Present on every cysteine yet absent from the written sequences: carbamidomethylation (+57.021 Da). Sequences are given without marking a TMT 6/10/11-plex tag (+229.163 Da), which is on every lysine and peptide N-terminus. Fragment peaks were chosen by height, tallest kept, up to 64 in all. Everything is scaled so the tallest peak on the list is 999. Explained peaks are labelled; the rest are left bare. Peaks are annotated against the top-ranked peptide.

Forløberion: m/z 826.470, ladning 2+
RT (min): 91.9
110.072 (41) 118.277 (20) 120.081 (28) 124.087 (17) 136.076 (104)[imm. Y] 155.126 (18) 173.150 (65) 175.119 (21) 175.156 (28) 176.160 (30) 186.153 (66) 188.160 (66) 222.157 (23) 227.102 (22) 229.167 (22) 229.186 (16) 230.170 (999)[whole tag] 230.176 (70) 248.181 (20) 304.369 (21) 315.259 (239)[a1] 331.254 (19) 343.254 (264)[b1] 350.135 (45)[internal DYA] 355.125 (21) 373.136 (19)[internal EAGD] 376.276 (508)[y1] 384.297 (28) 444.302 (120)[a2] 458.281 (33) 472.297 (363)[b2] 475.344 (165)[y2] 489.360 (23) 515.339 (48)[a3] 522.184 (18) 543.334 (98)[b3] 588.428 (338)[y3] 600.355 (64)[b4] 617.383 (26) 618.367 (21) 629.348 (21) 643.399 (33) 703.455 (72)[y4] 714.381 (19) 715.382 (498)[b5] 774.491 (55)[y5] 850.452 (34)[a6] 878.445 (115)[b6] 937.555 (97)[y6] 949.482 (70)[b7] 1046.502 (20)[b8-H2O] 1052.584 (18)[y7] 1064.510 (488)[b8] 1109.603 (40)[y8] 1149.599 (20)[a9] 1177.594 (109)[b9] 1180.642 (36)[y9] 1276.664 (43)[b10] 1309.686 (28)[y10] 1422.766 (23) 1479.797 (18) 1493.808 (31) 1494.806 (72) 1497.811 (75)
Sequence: LEAGDYADLVK
How sure: very high
Modified residues: only the fixed ones
Calculated monoisotopic mass: 1650.9234 Da
Share of listed intensity explained: 83%
Backbone bonds with an ion: 10 of 10
Protein match: Cytoskeleton-associated protein 5 (CKAP5, Q14008)
Residues whose order the peaks leave open: none

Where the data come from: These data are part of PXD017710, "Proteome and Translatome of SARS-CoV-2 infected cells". The sample was taken from Homo sapiens. The sample: run type: fraction series; material: cells; fraction: 3. Enzyme used for proteolysis: trypsin. The measurements used Q Exactive HF as the mass spectrometer and HCD for fragmentation.